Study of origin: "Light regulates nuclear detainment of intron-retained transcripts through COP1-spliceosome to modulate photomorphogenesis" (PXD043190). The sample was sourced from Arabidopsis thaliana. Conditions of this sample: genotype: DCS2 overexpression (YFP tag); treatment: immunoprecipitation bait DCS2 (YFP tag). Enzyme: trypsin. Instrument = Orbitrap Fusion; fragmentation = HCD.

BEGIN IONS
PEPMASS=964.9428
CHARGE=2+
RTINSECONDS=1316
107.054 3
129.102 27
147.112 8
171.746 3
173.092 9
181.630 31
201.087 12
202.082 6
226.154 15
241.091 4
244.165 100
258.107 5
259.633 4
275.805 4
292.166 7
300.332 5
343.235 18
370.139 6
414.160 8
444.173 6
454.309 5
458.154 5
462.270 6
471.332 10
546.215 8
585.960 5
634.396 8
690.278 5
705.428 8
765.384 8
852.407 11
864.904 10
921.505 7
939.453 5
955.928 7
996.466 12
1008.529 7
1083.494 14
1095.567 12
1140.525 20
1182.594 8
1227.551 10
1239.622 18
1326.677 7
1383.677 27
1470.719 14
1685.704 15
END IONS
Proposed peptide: AEGSNSGSGSSSSEAYKVPK (secure)
Mods: none | Chemical formula: C78H125N23O34 | Monoisotopic mass: 1927.8759 Da | Precursor mass error: -2.5 ppm | Matched intensity: 70% | Backbone bonds with an ion: 16 of 19 | Neutral mass: 1927.871 Da
Peak assignments:
* 129.102 = y1-H2O
* 147.112 = y1
* 173.092 = a2
* 201.087 = b2
* 202.082 = internal-SN
* 226.154 = y2-H2O
* 244.165 = y2
* 258.107 = b3
* 292.166 = internal-YK
* 343.235 = y3
* 454.309 = y4-NH3
* 462.270 = internal-AYKV
* 471.332 = y4
* 546.215 = b6
* 634.396 = y5
* 690.278 = b8
* 705.428 = y6
* 864.904 = y18++
* 921.505 = y8
* 955.928 = p-H2O++
* 1008.529 = y9
* 1095.567 = y10
* 1182.594 = y11
* 1239.622 = y12
* 1326.677 = y13
* 1383.677 = y14
* 1470.719 = y15
* 1685.704 = b18